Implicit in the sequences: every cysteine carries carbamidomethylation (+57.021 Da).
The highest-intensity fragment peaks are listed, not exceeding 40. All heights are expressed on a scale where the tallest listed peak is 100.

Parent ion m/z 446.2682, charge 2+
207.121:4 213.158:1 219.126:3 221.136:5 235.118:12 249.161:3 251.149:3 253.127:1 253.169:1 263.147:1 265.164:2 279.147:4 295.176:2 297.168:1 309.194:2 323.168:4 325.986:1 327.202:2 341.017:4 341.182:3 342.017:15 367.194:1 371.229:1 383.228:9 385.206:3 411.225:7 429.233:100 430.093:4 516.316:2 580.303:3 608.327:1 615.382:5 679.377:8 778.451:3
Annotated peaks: y5 (580.303); y6 (679.377); y7 (778.451); b2 (213.158)
Rank 1: IVVFTQGK
Est. probability: 75%

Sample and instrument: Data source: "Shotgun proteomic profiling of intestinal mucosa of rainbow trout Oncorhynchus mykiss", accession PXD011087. The analysed material came from Oncorhynchus mykiss. Conditions of this sample: material: posterior intestinal mucosa; treatment: Yersinia ruckeri biotype 2 (A7959-11) bath exposure; time: 3 days post exposure; extract: FASP tryptic digest. Proteolytic enzyme: trypsin. Spectrometer: TripleTOF 5600.